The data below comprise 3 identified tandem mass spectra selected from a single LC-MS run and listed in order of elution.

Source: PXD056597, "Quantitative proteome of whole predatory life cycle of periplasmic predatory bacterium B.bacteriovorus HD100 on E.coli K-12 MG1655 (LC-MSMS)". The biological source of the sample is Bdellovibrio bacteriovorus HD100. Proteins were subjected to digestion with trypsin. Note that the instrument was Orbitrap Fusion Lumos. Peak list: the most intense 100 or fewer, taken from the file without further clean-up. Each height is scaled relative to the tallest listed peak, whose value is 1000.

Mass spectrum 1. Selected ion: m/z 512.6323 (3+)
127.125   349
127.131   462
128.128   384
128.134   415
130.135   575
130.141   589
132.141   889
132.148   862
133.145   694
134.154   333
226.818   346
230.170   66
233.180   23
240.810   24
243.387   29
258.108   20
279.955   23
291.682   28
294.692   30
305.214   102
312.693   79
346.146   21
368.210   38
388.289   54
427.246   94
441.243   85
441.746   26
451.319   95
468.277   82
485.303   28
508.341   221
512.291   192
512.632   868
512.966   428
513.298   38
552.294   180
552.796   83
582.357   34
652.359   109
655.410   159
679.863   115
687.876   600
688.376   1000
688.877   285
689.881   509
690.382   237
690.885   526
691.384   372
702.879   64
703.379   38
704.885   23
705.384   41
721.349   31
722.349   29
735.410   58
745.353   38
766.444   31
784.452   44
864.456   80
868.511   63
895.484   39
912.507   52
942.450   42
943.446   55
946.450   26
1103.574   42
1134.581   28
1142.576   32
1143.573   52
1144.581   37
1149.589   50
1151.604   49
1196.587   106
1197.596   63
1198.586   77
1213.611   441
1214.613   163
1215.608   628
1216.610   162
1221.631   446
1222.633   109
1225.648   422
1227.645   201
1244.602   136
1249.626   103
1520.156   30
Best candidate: [+304.2071]-YRQEFGK[+304.2071]
Reliability: strong
Modifications: a TMTpro tag on the N-terminus and a TMTpro tag on K7
Theoretical neutral mass: 1534.8753 Da
Source protein: oxoglutarate dehydrogenase (succinyl-transferring) (sucA, Q6MJP2)
Annotation: 451.319 (y1 +K[+304.2071]); 508.341 (y2 +G); 655.410 (y3 +F); 784.452 (y4 +E); 912.507 (y5 +Q); 468.277 (b1 +[+304.2071]-Y); 312.693 (b2(2+) +R); 441.243 (b4(2+) +QE); 766.444 (y4-18); 895.484 (y5-17); 735.410 (b3-17); 368.210 (b3-17(2+)); 864.456 (b4-17); 512.632 (p(3+)); 305.214 (tag ion); 127.125 (reporter); 127.131 (reporter); 128.128 (reporter); 128.134 (reporter); 130.135 (reporter); 130.141 (reporter); 132.141 (reporter); 132.148 (reporter); 133.145 (reporter); 134.154 (reporter); 441.746 (b4(2+) 13C); 512.966 (p(3+) 13C); 513.298 (p(3+) 13C2)

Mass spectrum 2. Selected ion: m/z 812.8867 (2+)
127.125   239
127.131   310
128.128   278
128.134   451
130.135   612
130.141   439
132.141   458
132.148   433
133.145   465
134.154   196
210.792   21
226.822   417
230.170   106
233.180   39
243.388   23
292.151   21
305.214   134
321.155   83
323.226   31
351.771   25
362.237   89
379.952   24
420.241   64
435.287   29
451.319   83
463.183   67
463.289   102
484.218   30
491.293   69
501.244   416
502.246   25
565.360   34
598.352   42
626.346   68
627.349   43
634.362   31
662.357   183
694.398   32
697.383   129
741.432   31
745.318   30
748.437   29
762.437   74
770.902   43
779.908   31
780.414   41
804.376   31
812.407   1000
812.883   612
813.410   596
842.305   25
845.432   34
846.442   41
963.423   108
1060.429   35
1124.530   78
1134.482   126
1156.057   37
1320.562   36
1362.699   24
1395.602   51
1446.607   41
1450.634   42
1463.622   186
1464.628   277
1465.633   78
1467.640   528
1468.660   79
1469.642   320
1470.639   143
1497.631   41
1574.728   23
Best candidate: [+304.2071]-WGNPSYDYYR
Reliability: very strong
Modifications: a TMTpro tag on the N-terminus
Theoretical neutral mass: 1623.7642 Da
Source protein: Conserved hypothetical iron-regulated protein (Bd2410, Q6MKI0)
Annotation: 501.244 (y3 +YYR); 963.423 (y7); 1134.482 (y9 +GN); 491.293 (b1 +[+304.2071]-W); 662.357 (b3 +GN); 846.442 (b5 +PS); 1124.530 (b7 +YD); 321.155 (y2-17); 484.218 (y3-17); 1060.429 (y8-17); 634.362 (a3); 804.376 (p-17(2+)); 812.883 (p(2+)); 463.183 (int PSYD); 305.214 (tag ion); 127.125 (reporter); 127.131 (reporter); 128.128 (reporter); 128.134 (reporter); 130.135 (reporter); 130.141 (reporter); 132.141 (reporter); 132.148 (reporter); 133.145 (reporter); 134.154 (reporter); 502.246 (y3 13C)

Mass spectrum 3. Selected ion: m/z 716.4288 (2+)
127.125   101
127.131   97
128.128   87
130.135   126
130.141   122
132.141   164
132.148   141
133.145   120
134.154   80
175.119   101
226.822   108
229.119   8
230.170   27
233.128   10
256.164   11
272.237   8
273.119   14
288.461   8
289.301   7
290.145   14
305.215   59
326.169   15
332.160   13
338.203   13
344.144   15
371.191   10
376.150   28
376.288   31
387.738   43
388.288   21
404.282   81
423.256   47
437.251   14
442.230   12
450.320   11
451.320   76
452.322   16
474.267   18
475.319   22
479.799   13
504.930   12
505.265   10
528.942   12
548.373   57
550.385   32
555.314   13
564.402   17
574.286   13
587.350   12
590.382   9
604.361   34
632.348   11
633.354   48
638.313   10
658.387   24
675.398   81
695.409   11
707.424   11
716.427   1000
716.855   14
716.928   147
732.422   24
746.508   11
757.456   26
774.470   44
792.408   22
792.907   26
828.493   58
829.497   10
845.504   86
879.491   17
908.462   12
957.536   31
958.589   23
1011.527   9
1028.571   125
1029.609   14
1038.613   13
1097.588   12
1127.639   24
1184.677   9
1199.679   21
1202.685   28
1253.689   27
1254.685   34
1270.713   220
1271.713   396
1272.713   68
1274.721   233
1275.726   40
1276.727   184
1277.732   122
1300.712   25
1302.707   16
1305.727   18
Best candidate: [+304.2071]-VAEAVALALDR
Reliability: very strong
Modifications: a TMTpro tag on the N-terminus
Theoretical neutral mass: 1430.8418 Da
Source protein: histidine kinase (Bd3428, Q6MHV6)
Annotation: 175.119 (y1 +R); 290.145 (y2 +D); 474.267 (y4 +AL); 587.350 (y5 +L); 658.387 (y6 +A); 757.456 (y7 +V); 828.493 (y8 +A); 957.536 (y9 +E); 1028.571 (y10 +A); 404.282 (b1 +[+304.2071]-V); 475.319 (b2 +A); 604.361 (b3 +E); 675.398 (b4 +A); 774.470 (b5 +V); 845.504 (b6 +A); 958.589 (b7 +L); 273.119 (y2-17); 376.288 (a1); 707.424 (p-18(2+)); 716.427 (p(2+)); 256.164 (int ALA); 371.191 (int AEAV); 305.215 (tag ion); 127.125 (reporter); 127.131 (reporter); 128.128 (reporter); 130.135 (reporter); 130.141 (reporter); 132.141 (reporter); 132.148 (reporter); 133.145 (reporter); 134.154 (reporter); 716.928 (p(2+) 13C); 829.497 (y8 13C)